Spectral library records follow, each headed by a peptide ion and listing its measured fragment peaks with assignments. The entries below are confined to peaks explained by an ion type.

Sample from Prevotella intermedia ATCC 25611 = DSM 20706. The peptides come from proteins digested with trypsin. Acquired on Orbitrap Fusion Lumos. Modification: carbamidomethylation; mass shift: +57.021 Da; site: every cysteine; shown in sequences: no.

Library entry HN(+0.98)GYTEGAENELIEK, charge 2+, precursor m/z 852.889
110.07 Th / 999 "Imm-H", 258.14 Th / 504 "y2-H2O", 1203.45 Th / 437 "b11", 253.09 Th / 367 "b2", 276.16 Th / 356 "y2"
602.23 Th / 313 "b11++", 147.11 Th / 308 "y1", 960.37 Th / 303 "b9", 389.24 Th / 280 "y3", 129.10 Th / 279 "y1-H2O"
1316.54 Th / 268 "b12", 1453.69 Th / 210 "y13 M+1", 844.38 Th / 205 "precursor-H2O++ M+1", 1002.51 Th / 195 "y9", 244.09 Th / 157 "int. EN"
1568.72 Th / 153 "y14 M+1", 831.33 Th / 150 "b8", 502.32 Th / 144 "y4", 1452.68 Th / 143 "y13", 1074.41 Th / 142 "b10"
235.08 Th / 140 "b2-H2O", 1567.72 Th / 139 "y14", 130.09 Th / 139 "y1-NH3", 843.89 Th / 137 "precursor-H2O++", 1429.62 Th / 127 "b13"
703.27 Th / 125 "b6", 1232.60 Th / 120 "y11", 1185.44 Th / 114 "b11-H2O", 473.18 Th / 111 "b4", 136.08 Th / 110 "Imm-Y"
292.10 Th / 110 "b3-H2O", 1131.55 Th / 103 "y10", 445.18 Th / 99 "a4", 574.22 Th / 97 "b5"
P(correct): 99%

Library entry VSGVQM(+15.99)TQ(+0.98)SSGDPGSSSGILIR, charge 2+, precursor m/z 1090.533
986.56 Th / 999 "y10", 1332.68 Th / 167 "y14", 1158.61 Th / 102 "y12", 1245.64 Th / 99 "y13", 1562.77 Th / 95 "y16"
175.12 Th / 78 "y1", 1461.72 Th / 77 "y15", 244.13 Th / 74 "b3", 315.20 Th / 68 "a4", 401.29 Th / 55 "y3"
745.46 Th / 55 "y7", 226.12 Th / 53 "b3-H2O", 1645.81 Th / 49 "y17-CH4SO", 288.20 Th / 49 "y2", 658.43 Th / 38 "y6"
571.39 Th / 37 "y5", 343.20 Th / 35 "b4", 968.55 Th / 34 "y10-H2O", 969.54 Th / 32 "y10-NH3", 832.49 Th / 31 "y8"
276.10 Th / 31 "int. QM(+15.99)", 372.19 Th / 29 "int. SGVQ", 1101.59 Th / 28 "y11", 285.16 Th / 25 "int. GVQ", 1709.80 Th / 25 "y17"
1443.71 Th / 24 "y15-H2O", 471.26 Th / 21 "b5", 554.29 Th / 20 "b6-CH4SO", 889.51 Th / 19 "y9"
P(correct): 98%

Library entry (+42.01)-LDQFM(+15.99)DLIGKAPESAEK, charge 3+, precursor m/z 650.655
128.11 Th / 999 "a1", 916.47 Th / 706 "y9", 660.32 Th / 634 "y6", 731.36 Th / 427 "y7", 1029.56 Th / 268 "y10"
129.10 Th / 210 "y1-H2O", 831.91 Th / 206 "y15-NH3++", 776.39 Th / 197 "y14++", 271.13 Th / 188 "b2", 253.12 Th / 177 "b2-H2O"
744.39 Th / 157 "y14-CH4SO++", 434.22 Th / 148 "y4", 399.19 Th / 147 "b3", 897.93 Th / 144 "y16++", 243.13 Th / 140 "a2"
147.11 Th / 125 "y1", 410.14 Th / 125 "int. FM(+15.99)D", 186.12 Th / 118 "int. GK", 702.86 Th / 112 "y13++", 244.09 Th / 104 "int. DQ"
808.32 Th / 102 "b6", 1257.67 Th / 99 "y12", 865.93 Th / 97 "y16-CH4SO++", 120.08 Th / 97 "Imm-F", 859.45 Th / 96 "y8"
840.42 Th / 95 "y15++", 831.41 Th / 84 "y15-H2O++", 376.15 Th / 76 "int. M(+15.99)DL", 458.74 Th / 76 "y9++", 670.86 Th / 69 "y13-CH4SO++"
629.34 Th / 68 "y12++", 263.07 Th / 67 "int. M(+15.99)D", 1142.64 Th / 65 "y11", 523.22 Th / 65 "int. FM(+15.99)DL", 276.16 Th / 65 "y2"
P(correct): 85%